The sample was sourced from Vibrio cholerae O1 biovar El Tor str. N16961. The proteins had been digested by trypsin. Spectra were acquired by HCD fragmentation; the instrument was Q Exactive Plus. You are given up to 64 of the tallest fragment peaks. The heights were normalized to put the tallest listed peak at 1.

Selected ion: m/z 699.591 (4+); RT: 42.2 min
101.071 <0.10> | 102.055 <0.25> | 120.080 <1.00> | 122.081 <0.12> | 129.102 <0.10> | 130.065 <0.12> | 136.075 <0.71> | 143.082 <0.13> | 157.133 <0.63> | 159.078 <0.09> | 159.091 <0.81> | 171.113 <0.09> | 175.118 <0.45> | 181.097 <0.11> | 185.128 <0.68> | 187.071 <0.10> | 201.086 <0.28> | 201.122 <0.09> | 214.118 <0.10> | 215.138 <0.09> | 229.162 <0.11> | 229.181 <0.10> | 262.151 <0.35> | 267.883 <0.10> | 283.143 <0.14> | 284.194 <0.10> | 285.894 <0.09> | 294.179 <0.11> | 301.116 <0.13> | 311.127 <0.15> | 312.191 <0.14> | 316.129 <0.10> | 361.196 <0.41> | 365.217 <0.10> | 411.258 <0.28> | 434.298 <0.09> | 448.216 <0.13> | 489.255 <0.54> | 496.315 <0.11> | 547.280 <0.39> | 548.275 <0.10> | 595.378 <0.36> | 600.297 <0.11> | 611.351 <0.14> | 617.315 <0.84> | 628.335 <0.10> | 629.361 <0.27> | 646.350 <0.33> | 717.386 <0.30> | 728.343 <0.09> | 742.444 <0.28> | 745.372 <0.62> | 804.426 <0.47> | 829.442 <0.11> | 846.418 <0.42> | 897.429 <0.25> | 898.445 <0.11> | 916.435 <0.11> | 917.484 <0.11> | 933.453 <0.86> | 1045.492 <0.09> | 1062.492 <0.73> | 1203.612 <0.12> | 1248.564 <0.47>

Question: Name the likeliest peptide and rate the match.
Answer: IAPTIVFAAEADQGYWESTQQQWR
Estimated probability: 99%

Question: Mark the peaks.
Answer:
175.118,y1
361.196,y2
489.255,y3
617.315,y4
745.372,y5
846.418,y6
933.453,y7
1062.492,y8
1248.564,y9
185.128,b2
496.315,b5
595.378,b6
742.444,b7
728.343,y5-NH3
365.217,b4-H2O
157.133,a2
143.082,int(AA)
187.071,int(AD)
201.086,int(AE)
215.138,int(TI)
294.179,int(PTI-H2O)
312.191,int(PTI)
316.129,int(WE)
411.258,int(PTIV)
629.361,int(PTIVFA)
101.071,Imm-Q
102.055,Imm-E
120.080,Imm-F
136.075,Imm-Y
159.091,Imm-W

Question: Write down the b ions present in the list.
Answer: b2, b5, b6 and b7.

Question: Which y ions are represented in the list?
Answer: y1, y2, y3, y4, y5, y6, y7, y8 and y9.

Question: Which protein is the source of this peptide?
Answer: Iron(III) ABC transporter, periplasmic iron-compound-binding protein (VC_A0227, Q9KMU2), residues 148 to 171.